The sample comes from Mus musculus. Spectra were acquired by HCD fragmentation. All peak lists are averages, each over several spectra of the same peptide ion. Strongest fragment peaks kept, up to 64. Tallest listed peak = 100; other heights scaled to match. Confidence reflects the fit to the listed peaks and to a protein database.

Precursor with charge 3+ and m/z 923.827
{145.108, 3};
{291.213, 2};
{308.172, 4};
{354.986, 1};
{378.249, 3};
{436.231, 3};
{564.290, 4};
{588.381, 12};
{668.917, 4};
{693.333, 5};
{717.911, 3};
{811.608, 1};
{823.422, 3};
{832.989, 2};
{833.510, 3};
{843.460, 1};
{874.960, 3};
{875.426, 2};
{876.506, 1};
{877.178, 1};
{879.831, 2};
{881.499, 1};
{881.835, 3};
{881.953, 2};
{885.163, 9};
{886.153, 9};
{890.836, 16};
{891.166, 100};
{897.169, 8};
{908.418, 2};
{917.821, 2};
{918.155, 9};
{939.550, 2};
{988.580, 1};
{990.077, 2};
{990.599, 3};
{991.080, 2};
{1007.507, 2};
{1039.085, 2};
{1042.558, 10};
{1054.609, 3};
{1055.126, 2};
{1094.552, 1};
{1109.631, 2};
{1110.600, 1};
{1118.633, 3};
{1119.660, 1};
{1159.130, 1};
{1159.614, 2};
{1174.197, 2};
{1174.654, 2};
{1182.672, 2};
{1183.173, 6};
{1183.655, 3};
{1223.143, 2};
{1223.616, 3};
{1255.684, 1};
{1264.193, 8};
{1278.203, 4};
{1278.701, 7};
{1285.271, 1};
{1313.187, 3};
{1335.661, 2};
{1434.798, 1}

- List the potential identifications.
  (+144.10)-YQQETNVSQLPGRPK(+144.10)S(+79.97)PLSK(+144.10) [very strong]

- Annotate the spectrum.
  891.166 (precursor-H3PO4+++), 588.381 (y4), 1042.558 (b16-H3PO4++), 918.155 (precursor-NH3+++), 693.333 (b4), 308.172 (b1), 668.917 (y10-H3PO4++), 564.290 (b3), 1118.633 (y18-H3PO4++), 378.249 (y2), 717.911 (y10++), 145.108 (intact tag), 823.422 (b13++), 1054.609 (y17-H3PO4++), 436.231 (b2), 908.418 (b6), 1055.126 (y17-H3PO4++ isotope), 1039.085 (y16++), 291.213 (y1), 917.821 (precursor-H2O+++), 1223.143 (y19-NH3++), 1007.507 (b7), 1159.614 (y18-NH3++ isotope), 1182.672 (y19-H3PO4++), 939.550 (y15-H3PO4++), 832.989 (y13-H3PO4++), 1335.661 (b10), 990.077 (y16-H3PO4++), 1434.798 (y10), 1159.130 (y18-NH3++), 1094.552 (b8)

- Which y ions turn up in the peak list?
  y1, y2, y4, y10 and y16.